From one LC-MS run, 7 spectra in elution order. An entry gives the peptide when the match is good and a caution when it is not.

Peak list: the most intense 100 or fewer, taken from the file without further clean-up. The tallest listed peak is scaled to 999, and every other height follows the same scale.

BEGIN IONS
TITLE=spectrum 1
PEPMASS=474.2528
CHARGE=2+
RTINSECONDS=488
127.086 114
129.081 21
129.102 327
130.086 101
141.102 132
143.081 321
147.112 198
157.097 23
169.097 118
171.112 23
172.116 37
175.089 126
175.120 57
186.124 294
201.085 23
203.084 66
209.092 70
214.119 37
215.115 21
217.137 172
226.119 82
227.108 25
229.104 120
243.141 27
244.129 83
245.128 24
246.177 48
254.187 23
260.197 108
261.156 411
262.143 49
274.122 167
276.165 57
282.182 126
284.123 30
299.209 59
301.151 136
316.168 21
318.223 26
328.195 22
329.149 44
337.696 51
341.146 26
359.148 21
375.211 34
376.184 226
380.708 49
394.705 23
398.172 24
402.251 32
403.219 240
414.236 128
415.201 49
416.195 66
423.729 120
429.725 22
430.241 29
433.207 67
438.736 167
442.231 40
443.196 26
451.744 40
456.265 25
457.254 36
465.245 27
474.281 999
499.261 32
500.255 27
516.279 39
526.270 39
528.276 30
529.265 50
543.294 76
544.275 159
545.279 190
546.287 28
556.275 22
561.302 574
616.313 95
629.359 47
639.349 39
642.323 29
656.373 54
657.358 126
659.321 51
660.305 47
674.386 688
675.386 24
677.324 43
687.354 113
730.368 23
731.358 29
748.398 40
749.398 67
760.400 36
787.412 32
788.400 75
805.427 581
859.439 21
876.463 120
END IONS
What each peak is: 674.386 = y5; 805.427 = y6; 561.302 = y4; 261.156 = y2; 129.102 = y1-H2O; 143.081 = b2; 403.219 = y6++; 376.184 = y3; 147.112 = y1; 545.279 = internal MLK(+57.02)D; 274.122 = b3; 438.736 = y7++; 544.275 = y4-NH3; 301.151 = internal K(+57.02)D; 414.236 = internal LK(+57.02)D; 657.358 = y5-NH3; 175.089 = internal AM-CO; 876.463 = y7; 687.354 = b6; 130.086 = y1-NH3; 244.129 = y2-NH3; 543.294 = y4-H2O; 788.400 = y6-NH3; 203.084 = internal AM; 299.209 = internal LK(+57.02); 656.373 = y5-H2O; 337.696 = y5++; 787.412 = y6-H2O; 528.276 = internal LK(+57.02)DN; 546.287 = internal MLK(+57.02)D M+1; 465.245 = parent-H2O++; 675.386 = y5 M+1; 394.705 = y6-NH3++; 316.168 = internal AML; 859.439 = y7-NH3
Peptide: AAMLK(+57.02)DNK (moderate, 75%)
Measured neutral mass: 946.491 Da

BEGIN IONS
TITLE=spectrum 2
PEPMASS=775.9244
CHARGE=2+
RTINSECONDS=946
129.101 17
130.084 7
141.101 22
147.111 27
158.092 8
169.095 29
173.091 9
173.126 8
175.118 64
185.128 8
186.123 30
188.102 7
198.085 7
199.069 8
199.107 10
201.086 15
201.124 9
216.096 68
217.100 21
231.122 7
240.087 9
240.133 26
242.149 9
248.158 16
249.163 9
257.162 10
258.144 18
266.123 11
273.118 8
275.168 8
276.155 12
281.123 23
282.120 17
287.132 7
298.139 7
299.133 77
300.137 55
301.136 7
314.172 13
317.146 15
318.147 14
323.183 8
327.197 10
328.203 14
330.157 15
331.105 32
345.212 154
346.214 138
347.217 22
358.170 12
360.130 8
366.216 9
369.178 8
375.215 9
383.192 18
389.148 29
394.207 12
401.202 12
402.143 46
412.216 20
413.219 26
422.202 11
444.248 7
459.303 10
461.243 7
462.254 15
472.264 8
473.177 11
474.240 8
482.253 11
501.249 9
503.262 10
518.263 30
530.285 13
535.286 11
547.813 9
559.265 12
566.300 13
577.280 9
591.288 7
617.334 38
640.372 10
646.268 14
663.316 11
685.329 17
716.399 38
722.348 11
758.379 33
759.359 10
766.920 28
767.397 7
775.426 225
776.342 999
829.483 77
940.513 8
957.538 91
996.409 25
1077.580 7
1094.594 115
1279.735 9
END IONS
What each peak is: 1094.594 = y10; 957.538 = y9; 829.483 = y8; 175.118 = y1; 716.399 = y7; 617.334 = y6; 518.263 = y5; 766.920 = parent-H2O++; 201.086 = b2; 722.348 = b6; 173.091 = a2; 940.513 = y9-NH3; 273.118 = internal GSQ; 158.092 = y1-NH3; 1077.580 = y10-NH3; 287.132 = internal SQA; 461.243 = y4; 767.397 = parent-NH3++
Peptide: EAAK(+57.02)HQLVVGSQAR (moderate, 75%)
Measured neutral mass: 1549.834 Da

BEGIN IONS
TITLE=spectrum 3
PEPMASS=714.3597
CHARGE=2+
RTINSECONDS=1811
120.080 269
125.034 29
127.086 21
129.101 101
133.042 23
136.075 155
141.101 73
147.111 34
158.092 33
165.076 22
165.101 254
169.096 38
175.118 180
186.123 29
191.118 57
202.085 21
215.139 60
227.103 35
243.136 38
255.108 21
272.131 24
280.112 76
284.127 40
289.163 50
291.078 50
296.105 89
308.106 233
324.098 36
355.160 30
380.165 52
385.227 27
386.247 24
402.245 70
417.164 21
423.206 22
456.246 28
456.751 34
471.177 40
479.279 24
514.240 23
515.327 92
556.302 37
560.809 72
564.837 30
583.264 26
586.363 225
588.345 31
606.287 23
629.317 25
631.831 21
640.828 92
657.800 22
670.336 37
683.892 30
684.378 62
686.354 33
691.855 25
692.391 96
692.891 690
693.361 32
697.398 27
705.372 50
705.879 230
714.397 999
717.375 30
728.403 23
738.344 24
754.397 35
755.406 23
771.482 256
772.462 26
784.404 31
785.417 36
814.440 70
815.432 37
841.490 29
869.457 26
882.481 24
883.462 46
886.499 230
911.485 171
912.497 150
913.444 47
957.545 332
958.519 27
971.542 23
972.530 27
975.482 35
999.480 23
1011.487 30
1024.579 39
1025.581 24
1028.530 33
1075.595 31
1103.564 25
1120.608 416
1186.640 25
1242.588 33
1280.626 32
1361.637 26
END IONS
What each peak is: 1120.608 = y9; 957.545 = y8; 120.080 = imm(F); 771.482 = y6; 308.106 = b2; 886.499 = y7; 586.363 = y5; 175.118 = y1; 136.075 = imm(Y); 515.327 = y4; 640.828 = y10++; 296.105 = internal C(+57.02)Y-CO; 280.112 = a2; 560.809 = y9++; 402.245 = y3; 289.163 = y2; 471.177 = b3; 324.098 = internal C(+57.02)Y; 158.092 = y1-NH3; 1280.626 = y10; 385.227 = y3-NH3; 1103.564 = y9-NH3; 272.131 = y2-NH3; 386.247 = y6++; 479.279 = y8++; 133.042 = imm(C(cam)); 631.831 = y10-H2O++
Peptide: FC(+57.02)YADK(+57.02)ALLNR (moderate, 75%)
Measured neutral mass: 1426.705 Da

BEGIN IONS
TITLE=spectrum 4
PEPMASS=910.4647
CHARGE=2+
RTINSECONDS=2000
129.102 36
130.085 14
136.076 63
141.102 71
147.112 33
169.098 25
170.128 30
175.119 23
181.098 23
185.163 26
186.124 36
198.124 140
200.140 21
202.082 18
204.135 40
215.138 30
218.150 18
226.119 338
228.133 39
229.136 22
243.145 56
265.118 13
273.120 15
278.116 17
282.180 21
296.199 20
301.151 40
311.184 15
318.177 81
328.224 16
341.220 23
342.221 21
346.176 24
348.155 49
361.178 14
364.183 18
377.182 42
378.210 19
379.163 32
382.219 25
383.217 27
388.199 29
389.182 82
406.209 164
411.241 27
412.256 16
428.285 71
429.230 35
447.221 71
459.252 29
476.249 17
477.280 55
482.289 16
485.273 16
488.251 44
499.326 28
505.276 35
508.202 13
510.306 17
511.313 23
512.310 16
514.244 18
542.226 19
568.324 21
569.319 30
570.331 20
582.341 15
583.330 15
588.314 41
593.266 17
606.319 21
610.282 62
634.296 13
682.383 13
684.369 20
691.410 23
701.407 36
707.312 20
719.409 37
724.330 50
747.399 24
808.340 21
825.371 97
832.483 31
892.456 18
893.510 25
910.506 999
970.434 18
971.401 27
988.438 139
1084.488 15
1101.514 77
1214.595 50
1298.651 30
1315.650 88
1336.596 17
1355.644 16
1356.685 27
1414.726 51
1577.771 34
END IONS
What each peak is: 226.119 = b2-NH3; 406.209 = b3; 988.438 = y8; 825.371 = y7; 1315.650 = y11; 389.182 = b3-NH3; 318.177 = y3; 1101.514 = y9; 447.221 = y4; 136.076 = imm(Y); 610.282 = y5; 243.145 = b2; 477.280 = a4; 1414.726 = y12; 724.330 = y6; 1214.595 = y10; 488.251 = b4-NH3; 588.314 = b5-H2O; 204.135 = y2; 301.151 = y3-NH3; 719.409 = b6; 186.124 = y2-H2O; 701.407 = b6-H2O; 129.102 = y1-H2O; 505.276 = b4; 1577.771 = y13; 147.112 = y1; 379.163 = internal YTN; 832.483 = b7; 215.138 = internal TL; 388.199 = b3-H2O; 971.401 = y8-NH3; 1356.685 = b11-NH3; 691.410 = a6; 808.340 = y7-NH3; 606.319 = b5; 378.210 = a3; 542.226 = internal YTNY; 970.434 = y8-H2O; 278.116 = internal NY; 593.266 = y5-NH3; 328.224 = internal TLI; 1084.488 = y9-NH3; 130.085 = y1-NH3; 265.118 = internal YT; 508.202 = internal TNYE
Peptide: GK(+57.02)YVTLIYTNYENGK (weak, 55%); (+57.02)-GKYVTLIYTNYENGK (very weak, 20%)
Positional isomers that this scan does not fully resolve.
Measured neutral mass: 1818.915 Da

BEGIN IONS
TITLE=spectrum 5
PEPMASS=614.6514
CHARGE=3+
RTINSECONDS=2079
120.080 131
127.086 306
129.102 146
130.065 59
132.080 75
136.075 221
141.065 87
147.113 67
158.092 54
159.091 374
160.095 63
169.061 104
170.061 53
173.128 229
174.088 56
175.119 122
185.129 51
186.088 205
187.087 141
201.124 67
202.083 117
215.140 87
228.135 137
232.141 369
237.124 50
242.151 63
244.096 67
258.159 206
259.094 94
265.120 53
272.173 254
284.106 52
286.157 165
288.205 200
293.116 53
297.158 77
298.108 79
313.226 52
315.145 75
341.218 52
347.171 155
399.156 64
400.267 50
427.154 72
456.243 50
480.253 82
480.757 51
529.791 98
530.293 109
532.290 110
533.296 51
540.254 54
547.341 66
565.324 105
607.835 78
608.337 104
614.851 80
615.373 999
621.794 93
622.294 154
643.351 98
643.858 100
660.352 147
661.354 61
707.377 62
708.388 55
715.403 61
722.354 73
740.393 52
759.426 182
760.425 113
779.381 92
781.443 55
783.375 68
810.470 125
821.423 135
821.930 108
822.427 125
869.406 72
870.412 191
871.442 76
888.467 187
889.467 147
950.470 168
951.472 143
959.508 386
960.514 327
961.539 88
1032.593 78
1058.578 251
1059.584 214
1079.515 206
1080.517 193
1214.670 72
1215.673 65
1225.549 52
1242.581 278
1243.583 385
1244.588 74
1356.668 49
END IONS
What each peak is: 959.508 = y8; 232.141 = y2; 960.514 = y8 M+1; 1058.578 = y9; 1059.584 = y9 M+1; 186.088 = b2; 888.467 = y7; 759.426 = y6; 660.352 = y5; 889.467 = y7 M+1; 175.119 = y1; 760.425 = y6 M+1; 532.290 = y4; 530.293 = y9++ M+1; 169.061 = b2-NH3; 608.337 = y11++ M+1; 643.858 = y12++ M+1; 529.791 = y9++; 643.351 = y12++; 480.253 = y8++; 298.108 = b3-NH3; 607.835 = y11++; 871.442 = y7-NH3; 427.154 = b4-NH3; 1214.670 = y11; 1215.673 = y11 M+1; 661.354 = y5 M+1; 158.092 = a2; 740.393 = b14-NH3++; 480.757 = y8++ M+1; 533.296 = y4 M+1
Peptide: ANEELAGVVAEVQK(+58.01)NGR (moderate, 70%)
Measured neutral mass: 1840.932 Da

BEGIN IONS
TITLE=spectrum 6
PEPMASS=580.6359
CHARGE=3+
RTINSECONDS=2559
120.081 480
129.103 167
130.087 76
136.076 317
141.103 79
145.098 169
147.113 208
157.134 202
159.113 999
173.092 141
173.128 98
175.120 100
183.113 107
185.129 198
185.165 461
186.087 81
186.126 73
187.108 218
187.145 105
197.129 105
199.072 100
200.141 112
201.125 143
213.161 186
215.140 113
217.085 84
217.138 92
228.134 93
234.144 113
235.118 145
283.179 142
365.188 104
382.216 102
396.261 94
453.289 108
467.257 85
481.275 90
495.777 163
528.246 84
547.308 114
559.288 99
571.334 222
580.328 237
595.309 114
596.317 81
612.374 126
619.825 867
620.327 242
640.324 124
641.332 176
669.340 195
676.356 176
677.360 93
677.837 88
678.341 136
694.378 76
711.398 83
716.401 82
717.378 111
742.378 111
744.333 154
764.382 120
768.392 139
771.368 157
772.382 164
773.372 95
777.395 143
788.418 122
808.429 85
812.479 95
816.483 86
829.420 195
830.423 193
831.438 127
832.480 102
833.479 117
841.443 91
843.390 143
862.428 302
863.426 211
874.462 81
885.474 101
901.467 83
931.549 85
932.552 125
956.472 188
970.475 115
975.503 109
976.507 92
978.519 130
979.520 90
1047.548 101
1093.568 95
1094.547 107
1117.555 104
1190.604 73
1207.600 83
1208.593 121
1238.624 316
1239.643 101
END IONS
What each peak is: 159.113 = a2; 619.825 = y10++; 136.076 = imm(Y); 1238.624 = y10; 620.327 = y10++ M+1; 187.108 = b2; 147.113 = y1; 956.472 = y8; 129.103 = y1-H2O; 744.333 = y6; 777.395 = y13++; 843.390 = y7; 768.392 = y13-H2O++; 234.144 = y2; 365.188 = y3; 396.261 = internal PK(+57.02)L; 528.246 = y4; 711.398 = internal PK(+57.02)LVSE; 130.087 = y1-NH3
Peptide: SVESVPK(+57.02)LVSEYMSK (moderate, 75%)
Measured neutral mass: 1738.886 Da

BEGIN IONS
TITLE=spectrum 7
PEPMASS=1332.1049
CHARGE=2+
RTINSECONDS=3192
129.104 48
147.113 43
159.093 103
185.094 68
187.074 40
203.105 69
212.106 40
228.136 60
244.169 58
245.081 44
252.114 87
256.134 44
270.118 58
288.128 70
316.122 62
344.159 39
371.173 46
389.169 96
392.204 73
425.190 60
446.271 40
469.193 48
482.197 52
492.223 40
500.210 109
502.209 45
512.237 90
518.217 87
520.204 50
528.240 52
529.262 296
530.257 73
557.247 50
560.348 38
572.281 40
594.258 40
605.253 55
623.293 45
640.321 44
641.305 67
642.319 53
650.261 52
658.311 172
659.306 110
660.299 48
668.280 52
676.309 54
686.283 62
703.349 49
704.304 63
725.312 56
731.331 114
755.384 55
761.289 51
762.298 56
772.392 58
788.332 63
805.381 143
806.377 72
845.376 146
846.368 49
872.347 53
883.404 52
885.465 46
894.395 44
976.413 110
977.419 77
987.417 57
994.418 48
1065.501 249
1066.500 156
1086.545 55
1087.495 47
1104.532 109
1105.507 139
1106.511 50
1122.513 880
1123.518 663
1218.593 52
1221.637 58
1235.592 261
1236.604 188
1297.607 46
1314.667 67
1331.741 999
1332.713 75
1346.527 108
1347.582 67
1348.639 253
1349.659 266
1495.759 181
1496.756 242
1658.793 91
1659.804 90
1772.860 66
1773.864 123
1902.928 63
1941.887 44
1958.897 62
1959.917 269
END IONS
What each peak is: 1122.513 = y9; 1123.518 = y9 M+1; 529.262 = y4; 1959.917 = y16 M+1; 1235.592 = y10; 1065.501 = y8; 1496.756 = y12 M+1; 1236.604 = y10 M+1; 1495.759 = y12; 658.311 = y5; 1066.500 = y8 M+1; 805.381 = y6; 1105.507 = y9-NH3; 1773.864 = y14 M+1; 500.210 = b5-H2O; 159.093 = imm(W); 389.169 = b4; 1658.793 = y13; 512.237 = y4-NH3; 1659.804 = y13 M+1; 518.217 = b5; 392.204 = y3; 806.377 = y6 M+1; 203.105 = b2; 185.094 = b2-H2O; 1772.860 = y14; 704.304 = b6; 788.332 = y6-NH3; 686.283 = b6-H2O; 1958.897 = y16; 872.347 = b8-H2O; 1218.593 = y10-NH3; 1106.511 = y9-NH3 M+1; 129.104 = y1-H2O; 1941.887 = y16-NH3; 256.134 = b3-H2O; 147.113 = y1
Peptide: TTADEWGENYFLIGPYFEHNMK at M+1 (very strong, 98%)
Modifications: none
Monoisotopic mass: 2661.1846 Da
Measured neutral mass: 2662.195 Da (M+1 peak)

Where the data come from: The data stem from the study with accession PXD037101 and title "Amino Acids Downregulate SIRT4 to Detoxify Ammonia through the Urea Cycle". Biological source: Mus musculus. The sample: material: liver; extract: carbamyl-lysine peptide immunoenrichment. Proteolytic enzyme: trypsin. Setup: Orbitrap Fusion Lumos, HCD.